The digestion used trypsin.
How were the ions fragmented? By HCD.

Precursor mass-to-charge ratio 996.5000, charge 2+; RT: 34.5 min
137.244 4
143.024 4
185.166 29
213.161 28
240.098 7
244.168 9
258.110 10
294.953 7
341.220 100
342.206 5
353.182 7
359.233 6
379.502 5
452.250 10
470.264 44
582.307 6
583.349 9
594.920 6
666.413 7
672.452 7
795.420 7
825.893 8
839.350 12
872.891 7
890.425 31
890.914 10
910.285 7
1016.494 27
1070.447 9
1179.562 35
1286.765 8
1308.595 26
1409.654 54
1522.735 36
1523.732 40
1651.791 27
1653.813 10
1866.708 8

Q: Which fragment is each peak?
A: {"y3": 341.220, "y12": 1409.654, "b4": 470.264, "b13 isotope": 1523.732, "b13": 1522.735, "y10": 1179.562, "y15++": 890.425, "a2": 185.166, "b2": 213.161, "b14": 1651.791, "y9": 1016.494, "y11": 1308.595, "internal EQ": 258.110, "b4-H2O": 452.250, "b5": 583.349, "y2": 244.168, "y14++": 825.893, "internal EQ-H2O": 240.098, "b3": 342.206}

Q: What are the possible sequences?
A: LVEQLTEYSTDKDEPPK (confidence 0.99)